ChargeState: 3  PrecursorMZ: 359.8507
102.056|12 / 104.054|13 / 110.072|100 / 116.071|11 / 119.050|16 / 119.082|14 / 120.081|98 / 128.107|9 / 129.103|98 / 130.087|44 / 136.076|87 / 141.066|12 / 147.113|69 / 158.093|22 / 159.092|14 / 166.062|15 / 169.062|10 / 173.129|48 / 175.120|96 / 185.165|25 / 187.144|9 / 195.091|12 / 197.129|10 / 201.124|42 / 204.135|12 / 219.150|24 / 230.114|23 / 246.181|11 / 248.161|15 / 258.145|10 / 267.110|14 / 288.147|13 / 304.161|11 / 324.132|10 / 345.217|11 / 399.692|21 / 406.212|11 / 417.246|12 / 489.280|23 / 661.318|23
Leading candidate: VFPGHEYTK [very likely, 90%]
Monoisotopic mass: 1076.5291 Da
Intensity explained: 50%
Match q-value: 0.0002
Protein: hydroxyacylglutathione hydrolase (NCU03749, V5IL53)
Protein positions: 199-207
Peak assignments:
102.056|12 "immonium E" / 104.054|13 "?" / 110.072|100 "immonium H" / 116.071|11 "y2-NH3²⁺" / 119.050|16 "?" / 119.082|14 "?" / 120.081|98 "immonium F" / 128.107|9 "?" / 129.103|98 "y1-H2O" / 130.087|44 "y1-NH3" / 136.076|87 "immonium Y" / 141.066|12 "?" / 147.113|69 "y1" / 158.093|22 "?" / 159.092|14 "?" / 166.062|15 "?" / 169.062|10 "?" / 173.129|48 "?" / 175.120|96 "?" / 185.165|25 "?" / 187.144|9 "?" / 195.091|12 "?" / 197.129|10 "?" / 201.124|42 "?" / 204.135|12 "?" / 219.150|24 "a2" / 230.114|23 "?" / 246.181|11 "?" / 248.161|15 "y2" / 258.145|10 "?" / 267.110|14 "?" / 288.147|13 "?" / 304.161|11 "?" / 324.132|10 "internal-GHE" / 345.217|11 "?" / 399.692|21 "?" / 406.212|11 "?" / 417.246|12 "?" / 489.280|23 "?" / 661.318|23 "?"

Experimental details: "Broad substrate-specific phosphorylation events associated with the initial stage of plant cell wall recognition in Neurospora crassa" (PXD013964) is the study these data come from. Source organism: Neurospora crassa. Experimental condition: strain: FGSC 2489; genotype: wild type; medium: Vogel's salts, pre-grown on 2% sucrose; treatment: cellobiose; dose: 0.5%; time: 2 minute. Enzymatic digestion was performed using trypsin. Mass spectrometer: Q Exactive.